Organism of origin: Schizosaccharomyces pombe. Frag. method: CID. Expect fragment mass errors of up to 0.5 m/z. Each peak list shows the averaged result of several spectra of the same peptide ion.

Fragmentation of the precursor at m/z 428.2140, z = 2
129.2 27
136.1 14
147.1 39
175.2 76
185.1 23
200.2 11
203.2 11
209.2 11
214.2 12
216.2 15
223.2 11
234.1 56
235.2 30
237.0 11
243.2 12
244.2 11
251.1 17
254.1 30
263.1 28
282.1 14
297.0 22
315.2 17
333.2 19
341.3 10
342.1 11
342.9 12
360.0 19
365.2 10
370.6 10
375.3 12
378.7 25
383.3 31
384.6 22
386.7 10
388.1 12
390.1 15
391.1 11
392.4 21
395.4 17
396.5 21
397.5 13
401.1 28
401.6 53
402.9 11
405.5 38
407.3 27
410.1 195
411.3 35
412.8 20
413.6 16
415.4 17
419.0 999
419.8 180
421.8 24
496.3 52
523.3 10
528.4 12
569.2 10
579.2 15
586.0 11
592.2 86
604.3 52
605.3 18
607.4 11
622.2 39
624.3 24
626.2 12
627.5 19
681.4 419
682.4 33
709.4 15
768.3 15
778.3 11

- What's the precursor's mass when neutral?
  (m/z − 1.00728) × 2 = 854.413 Da.

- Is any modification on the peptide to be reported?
  No, none to report.

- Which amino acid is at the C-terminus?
  Lysine, symbol K.

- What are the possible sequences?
  SSGQYVSK (firm, 99%)

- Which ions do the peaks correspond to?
  y2 234.1, y4 496.3, y5 624.3, y6 681.4, b2 175.2, b6 622.2, b6-H2O 604.3, precursor-H2O++ 419.0, y6 iso1 682.4

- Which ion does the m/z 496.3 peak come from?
  Peak at m/z 496.3, assigned y4: the last 4 residues (YVSK), charge 1+.

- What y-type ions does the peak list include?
  y2, y4, y5 and y6.

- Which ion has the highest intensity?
  m/z: 419.0 | Ion: precursor-H2O++ | Description: the whole peptide after loss of water

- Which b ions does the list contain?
  b2 and b6.